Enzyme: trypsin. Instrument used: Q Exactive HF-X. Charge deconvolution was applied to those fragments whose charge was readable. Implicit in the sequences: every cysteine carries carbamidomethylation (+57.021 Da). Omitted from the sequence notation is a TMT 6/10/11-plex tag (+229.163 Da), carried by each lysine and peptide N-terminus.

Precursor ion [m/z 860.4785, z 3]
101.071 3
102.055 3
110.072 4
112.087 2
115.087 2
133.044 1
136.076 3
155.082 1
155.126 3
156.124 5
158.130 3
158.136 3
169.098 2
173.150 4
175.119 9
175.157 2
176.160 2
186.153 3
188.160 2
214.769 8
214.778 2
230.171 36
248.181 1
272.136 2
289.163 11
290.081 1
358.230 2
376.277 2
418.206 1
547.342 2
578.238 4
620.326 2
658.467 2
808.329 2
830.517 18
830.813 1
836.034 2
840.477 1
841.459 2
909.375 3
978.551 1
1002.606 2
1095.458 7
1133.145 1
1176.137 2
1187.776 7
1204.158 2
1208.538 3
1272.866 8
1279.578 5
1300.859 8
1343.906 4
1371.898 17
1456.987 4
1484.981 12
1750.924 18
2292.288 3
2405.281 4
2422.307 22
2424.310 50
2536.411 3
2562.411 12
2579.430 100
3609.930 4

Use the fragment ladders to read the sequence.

Neutral mass 2578.414 Da (precursor m/z 860.4785, 3+).

y ladder as read from the C-terminus, with water plus a proton (19.018) as the base:
y1 175.119: +156.101 = R
y2 289.163: +114.044 = N
y3 418.206: +129.043 = E
y4 578.238: +160.032 = C(+57.02)
y6 808.329: +230.091 = a gap that could be E + T, or M + V
y7 909.375: +101.046 = T
y8 1095.458: +186.083 = W
y9 1208.538: +113.080 = L/I
y10 1279.578: +71.040 = A
Between the last y ion and the whole peptide (MH+): 1299.84 = an unresolved gap

The b ions, taken from the N-terminus, build up from a proton (1.007):
b2 658.467: +657.460 = a gap that could be A + K(+229.16), after taking off the terminal +229.16
b4 830.517: +172.050 = a gap that could be D + G
b5 1187.776: +357.259 = K(+229.16)
b6 1300.859: +113.083 = L/I
b7 1371.898: +71.039 = A
b8 1484.981: +113.083 = L/I

Putting the steps together: (657.460 Da)(172.050 Da)KLALWT(230.091 Da)CENR. This is not a full sequence. Leu and Ile weigh the same, so both are written L.

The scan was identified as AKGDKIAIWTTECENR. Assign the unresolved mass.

(+229.16)-AK(+229.16) weighs 657.458, for the gap of 657.460.
GD weighs 172.048, for the gap of 172.050.
TE weighs 230.090, for the gap of 230.091.
Whole peptide: calculated 2578.415 Da, measured 2578.414.

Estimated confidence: very strong
Interpreted peaks:
102.055 imm(E)
112.087 imm(R-NH3)
133.044 imm(C(cam))
175.119 y1+
230.171 tag ion
272.136 y2-NH3+
289.163 y2+
418.206 y3+
578.238 y4+
658.467 b2+
808.329 y6+
830.517 b4+
836.034 b9++
909.375 y7+
1095.458 y8+
1187.776 b5+
1208.538 y9+
1272.866 a6+
1279.578 y10+
1300.859 b6+
1343.906 a7+
1371.898 b7+
1456.987 a8+
1484.981 b8+
2579.430 prec+